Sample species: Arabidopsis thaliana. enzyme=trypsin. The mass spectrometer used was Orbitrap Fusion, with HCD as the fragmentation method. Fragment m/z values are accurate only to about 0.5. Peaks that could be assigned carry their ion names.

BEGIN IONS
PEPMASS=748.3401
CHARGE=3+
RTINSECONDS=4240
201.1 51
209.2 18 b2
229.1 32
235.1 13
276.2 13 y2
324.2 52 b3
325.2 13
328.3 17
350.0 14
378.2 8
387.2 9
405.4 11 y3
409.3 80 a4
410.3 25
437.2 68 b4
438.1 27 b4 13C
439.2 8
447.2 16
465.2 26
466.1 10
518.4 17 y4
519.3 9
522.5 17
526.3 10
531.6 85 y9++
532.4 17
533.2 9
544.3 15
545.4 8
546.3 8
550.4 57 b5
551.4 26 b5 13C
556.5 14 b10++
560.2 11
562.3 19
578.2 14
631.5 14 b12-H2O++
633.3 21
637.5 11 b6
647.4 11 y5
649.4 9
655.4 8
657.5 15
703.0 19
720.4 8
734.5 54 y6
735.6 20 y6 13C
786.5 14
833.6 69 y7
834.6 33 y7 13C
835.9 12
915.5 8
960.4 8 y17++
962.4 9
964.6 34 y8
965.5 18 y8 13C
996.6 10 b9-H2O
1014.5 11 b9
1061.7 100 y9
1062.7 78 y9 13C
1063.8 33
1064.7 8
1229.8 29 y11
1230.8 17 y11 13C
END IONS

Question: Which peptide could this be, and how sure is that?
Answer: (-17.03)-QPDLLSM(+15.99)DDPAPMVSELEEK
Reliability: 99%